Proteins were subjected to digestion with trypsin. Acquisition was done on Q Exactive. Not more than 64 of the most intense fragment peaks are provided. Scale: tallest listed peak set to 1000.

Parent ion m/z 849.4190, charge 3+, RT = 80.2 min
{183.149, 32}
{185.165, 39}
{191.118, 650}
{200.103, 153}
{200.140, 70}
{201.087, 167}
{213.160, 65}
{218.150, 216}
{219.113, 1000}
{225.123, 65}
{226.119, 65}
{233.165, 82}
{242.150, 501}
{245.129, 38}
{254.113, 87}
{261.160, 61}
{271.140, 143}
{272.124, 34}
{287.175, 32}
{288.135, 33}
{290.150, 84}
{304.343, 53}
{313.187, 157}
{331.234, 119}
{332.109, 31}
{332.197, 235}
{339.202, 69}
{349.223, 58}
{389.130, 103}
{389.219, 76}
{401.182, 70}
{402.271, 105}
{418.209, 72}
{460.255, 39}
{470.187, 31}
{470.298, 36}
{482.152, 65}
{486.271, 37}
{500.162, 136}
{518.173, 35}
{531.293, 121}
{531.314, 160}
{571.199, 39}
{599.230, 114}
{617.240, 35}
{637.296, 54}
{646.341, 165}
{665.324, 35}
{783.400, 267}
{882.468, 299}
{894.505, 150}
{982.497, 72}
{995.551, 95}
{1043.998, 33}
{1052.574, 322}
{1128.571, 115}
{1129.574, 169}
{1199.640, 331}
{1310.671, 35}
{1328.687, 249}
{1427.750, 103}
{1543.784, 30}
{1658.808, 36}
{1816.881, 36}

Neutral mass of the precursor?
2545.235 Da, calculated as (m/z − 1.00728) × 3.

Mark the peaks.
{"IV-CO internal": 185.165, "a2": 191.118, "QA internal": 200.103, "y2-H2O": 200.140, "AE internal": 201.087, "IV internal": 213.160, "y2": 218.150, "b2": 219.113, "FI-CO internal": 233.165, "IQ internal": 242.150, "AAE-H2O internal": 254.113, "FI internal": 261.160, "QAA internal": 271.140, "AAE internal": 272.124, "IQA internal": 313.187, "y3": 331.234, "TDD internal": 332.109, "b3": 332.197, "GTDD internal": 389.130, "FIQ internal": 389.219, "y4": 402.271, "b4": 460.255, "b5": 531.293, "y5": 531.314, "y6": 646.341, "y7": 783.400, "y8": 882.468, "y9": 995.551, "y20 2+": 1043.998, "y10": 1052.574, "y11": 1199.640, "y12-H2O": 1310.671, "y12": 1328.687, "y13": 1427.750}

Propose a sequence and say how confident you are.
AFIQAAEGTDDVEFGIVHDEALAK
Estimated confidence: 0.99

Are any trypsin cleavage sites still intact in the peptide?
The peptide contains none.